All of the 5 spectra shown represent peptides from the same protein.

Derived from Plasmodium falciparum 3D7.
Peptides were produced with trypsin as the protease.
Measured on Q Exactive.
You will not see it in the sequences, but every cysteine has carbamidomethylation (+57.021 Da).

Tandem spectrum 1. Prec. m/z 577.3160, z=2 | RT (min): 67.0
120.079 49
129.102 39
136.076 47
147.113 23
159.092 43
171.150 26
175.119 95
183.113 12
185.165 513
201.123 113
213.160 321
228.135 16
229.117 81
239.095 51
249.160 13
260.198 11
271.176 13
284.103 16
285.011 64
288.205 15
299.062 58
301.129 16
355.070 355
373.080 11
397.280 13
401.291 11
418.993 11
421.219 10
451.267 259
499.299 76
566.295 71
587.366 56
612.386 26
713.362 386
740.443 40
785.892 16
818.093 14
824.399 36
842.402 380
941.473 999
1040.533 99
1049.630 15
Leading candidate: IVVEFDYIR
Match confidence: very high, 99%
Peak assignments: 941.473 [y7], 185.165 [a2], 713.362 [y5], 842.402 [y6], 213.160 [b2], 451.267 [y3], 201.123 [VE-CO internal], 1040.533 [y8], 175.119 [y1], 229.117 [VE internal], 566.295 [y4], 120.079 [F immonium], 136.076 [Y immonium], 824.399 [y6-H2O], 288.205 [y2], 271.176 [y2-NH3]

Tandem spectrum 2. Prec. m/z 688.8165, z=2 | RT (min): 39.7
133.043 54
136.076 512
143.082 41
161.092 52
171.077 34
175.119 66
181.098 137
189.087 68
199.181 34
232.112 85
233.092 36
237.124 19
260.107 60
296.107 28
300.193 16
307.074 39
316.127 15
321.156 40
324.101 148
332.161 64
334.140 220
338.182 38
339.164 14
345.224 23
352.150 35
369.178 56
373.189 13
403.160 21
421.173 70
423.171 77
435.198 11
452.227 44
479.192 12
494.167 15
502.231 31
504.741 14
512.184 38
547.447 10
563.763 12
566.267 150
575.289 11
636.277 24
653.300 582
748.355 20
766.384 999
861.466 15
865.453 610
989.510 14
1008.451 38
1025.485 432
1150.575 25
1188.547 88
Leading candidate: STYCVLSNNYR
Match confidence: very high, 99%
Peak assignments: 766.384 [y6], 865.453 [y7], 653.300 [y5], 136.076 [Y immonium], 1025.485 [y8], 334.140 [b3-H2O], 566.267 [y4], 324.101 [YC internal], 1188.547 [y9], 232.112 [CV-CO internal], 423.171 [YCV internal], 189.087 [b2], 175.119 [y1], 260.107 [CV internal], 133.043 [C(cam) immonium], 161.092 [a2], 452.227 [y3], 321.156 [y2-NH3], 1008.451 [y8-NH3], 338.182 [y2], 512.184 [b4], 352.150 [b3], 171.077 [b2-H2O], 296.107 [YC-CO internal], 636.277 [y5-NH3], 300.193 [VLS internal], 494.167 [b4-H2O], 316.127 [SNN internal], 373.189 [CVL internal], 479.192 [SNNY internal], 435.198 [y3-NH3]

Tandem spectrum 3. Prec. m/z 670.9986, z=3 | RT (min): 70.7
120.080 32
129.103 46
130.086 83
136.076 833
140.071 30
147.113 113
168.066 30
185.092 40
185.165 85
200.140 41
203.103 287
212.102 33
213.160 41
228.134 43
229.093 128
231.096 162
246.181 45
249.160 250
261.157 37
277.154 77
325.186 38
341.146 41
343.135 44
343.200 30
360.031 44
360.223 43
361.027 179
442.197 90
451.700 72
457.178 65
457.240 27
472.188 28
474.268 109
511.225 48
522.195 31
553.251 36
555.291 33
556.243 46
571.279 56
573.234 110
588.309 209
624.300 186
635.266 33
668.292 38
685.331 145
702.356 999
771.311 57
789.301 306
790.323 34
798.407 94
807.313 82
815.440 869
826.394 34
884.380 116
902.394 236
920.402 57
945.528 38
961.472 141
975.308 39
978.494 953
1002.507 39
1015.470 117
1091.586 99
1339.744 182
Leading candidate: TEGTAMESLLYLNNNNVK
Match confidence: very high, 99%
Peak assignments: 702.356 [y6], 978.494 [y8], 815.440 [y7], 136.076 [Y immonium], 789.301 [b8-H2O], 203.103 [a2], 249.160 [LY-CO internal], 902.394 [b9-H2O], 588.309 [y5], 231.096 [b2], 685.331 [y6-NH3], 961.472 [y8-NH3], 229.093 [NN internal], 1015.470 [b10-H2O], 147.113 [y1], 573.234 [b6-H2O], 474.268 [y4], 1091.586 [y9], 798.407 [y7-NH3], 442.197 [b5-H2O], 130.086 [y1-NH3], 807.313 [b8], 277.154 [LY internal], 457.178 [NNNN internal], 920.402 [b9], 571.279 [y5-NH3], 129.103 [y1-H2O], 246.181 [y2], 343.135 [NNN internal], 360.223 [y3], 228.134 [LN internal], 200.140 [LN-CO internal], 343.200 [y3-NH3], 457.240 [y4-NH3]

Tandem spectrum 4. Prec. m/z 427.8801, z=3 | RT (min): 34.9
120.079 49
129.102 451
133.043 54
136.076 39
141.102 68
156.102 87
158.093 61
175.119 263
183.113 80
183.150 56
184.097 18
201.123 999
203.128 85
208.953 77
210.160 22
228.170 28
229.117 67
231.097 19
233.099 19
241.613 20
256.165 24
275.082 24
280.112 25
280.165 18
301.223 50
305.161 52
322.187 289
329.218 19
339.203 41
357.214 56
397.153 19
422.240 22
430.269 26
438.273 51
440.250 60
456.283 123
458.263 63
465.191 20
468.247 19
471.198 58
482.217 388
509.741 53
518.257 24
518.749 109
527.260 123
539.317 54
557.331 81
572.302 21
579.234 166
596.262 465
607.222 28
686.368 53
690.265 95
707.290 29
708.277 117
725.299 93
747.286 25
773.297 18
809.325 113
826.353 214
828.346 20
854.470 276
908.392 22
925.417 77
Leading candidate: DIKVTENCFR
Match confidence: very high, 99%
Peak assignments: 201.123 [a2], 596.262 [y4], 482.217 [y3], 322.187 [y2], 175.119 [y1], 826.353 [y6], 579.234 [y4-NH3], 456.283 [b4], 527.260 [y8²⁺], 708.277 [y5-NH3], 809.325 [y6-NH3], 518.749 [y8-NH3²⁺], 725.299 [y5], 557.331 [b5], 925.417 [y7], 229.117 [b2], 458.263 [KVTE internal], 158.093 [y1-NH3], 357.214 [b3], 133.043 [C(cam) immonium], 539.317 [b5-H2O], 686.368 [b6], 305.161 [y2-NH3], 438.273 [b4-H2O], 120.079 [F immonium], 339.203 [b3-H2O], 707.290 [y5-H2O], 228.170 [KV internal], 518.257 [y8-H2O²⁺], 275.082 [NC internal], 908.392 [y7-NH3], 465.191 [y3-NH3], 241.613 [y3²⁺], 329.218 [a3], 231.097 [TE internal], 233.099 [y3-NH3²⁺]

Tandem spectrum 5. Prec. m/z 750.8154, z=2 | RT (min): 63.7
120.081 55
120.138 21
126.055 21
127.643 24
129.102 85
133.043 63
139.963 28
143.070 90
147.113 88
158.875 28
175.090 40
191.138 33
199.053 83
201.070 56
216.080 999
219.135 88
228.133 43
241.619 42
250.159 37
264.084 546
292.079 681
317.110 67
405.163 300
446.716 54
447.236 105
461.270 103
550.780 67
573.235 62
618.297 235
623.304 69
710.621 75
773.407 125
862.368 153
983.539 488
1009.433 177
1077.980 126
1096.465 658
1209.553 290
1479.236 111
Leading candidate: CMLSFDEGNNWK
Match confidence: very high, 99%
Peak assignments: 292.079 [b2], 1096.465 [y9], 264.084 [a2], 405.163 [b3], 1209.553 [y10], 618.297 [y5], 1009.433 [y8], 862.368 [y7], 447.236 [y3], 147.113 [y1], 129.102 [y1-H2O], 133.043 [a1], 120.081 [F immonium]

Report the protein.
Merozoite surface protein P92 (PF92, Q8ID66).

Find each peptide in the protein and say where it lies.
CMLSFDEGNNWK (191-202), DIKVTENCFR (408-417), STYCVLSNNYR (464-474), IVVEFDYIR (475-483), TEGTAMESLLYLNNNNVK (659-676).

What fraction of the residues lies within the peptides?
The covered part amounts to 60 of 796 residues (8%).